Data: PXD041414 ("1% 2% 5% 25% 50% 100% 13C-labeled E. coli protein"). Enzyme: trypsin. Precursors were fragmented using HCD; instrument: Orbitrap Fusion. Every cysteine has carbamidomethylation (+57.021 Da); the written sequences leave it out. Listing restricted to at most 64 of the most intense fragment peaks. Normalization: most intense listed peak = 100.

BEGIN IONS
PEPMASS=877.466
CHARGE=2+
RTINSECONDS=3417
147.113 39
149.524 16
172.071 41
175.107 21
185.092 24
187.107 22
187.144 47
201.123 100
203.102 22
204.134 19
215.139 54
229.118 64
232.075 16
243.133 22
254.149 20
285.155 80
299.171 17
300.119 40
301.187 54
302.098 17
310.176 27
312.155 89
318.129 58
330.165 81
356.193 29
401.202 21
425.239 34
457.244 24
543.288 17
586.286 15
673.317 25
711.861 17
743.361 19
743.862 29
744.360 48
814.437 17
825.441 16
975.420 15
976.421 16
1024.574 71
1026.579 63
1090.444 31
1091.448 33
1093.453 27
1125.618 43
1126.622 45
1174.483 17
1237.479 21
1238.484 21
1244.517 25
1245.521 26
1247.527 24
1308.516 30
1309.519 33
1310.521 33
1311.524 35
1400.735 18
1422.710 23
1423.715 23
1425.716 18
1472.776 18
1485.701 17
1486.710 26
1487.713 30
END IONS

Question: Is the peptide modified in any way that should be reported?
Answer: No reportable modification.

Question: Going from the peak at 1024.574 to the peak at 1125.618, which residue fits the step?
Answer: A gap of 101.044 fits threonine (T), residue mass 101.048.

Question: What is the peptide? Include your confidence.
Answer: NGLACITPISALNQPGK (0.99)

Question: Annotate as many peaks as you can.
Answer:
285.155 → b(3)
1024.574 → y(10)
301.187 → y(3)
1126.622 → y(11) isotope
1125.618 → y(11)
172.071 → b(2)
147.113 → y(1)
356.193 → b(4)
187.107 → y(2)-17
204.134 → y(2)
814.437 → y(8)
543.288 → y(5)
299.171 → int(ALN)

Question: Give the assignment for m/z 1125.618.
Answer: Assignment for m/z 1125.618: y(11), i.e. the last 11 residues (TPISALNQPGK), charge 1+.

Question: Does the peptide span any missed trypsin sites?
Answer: None.

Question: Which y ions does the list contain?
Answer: y1, y2, y3, y5, y8, y10 and y11.

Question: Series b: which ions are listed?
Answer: b2, b3 and b4.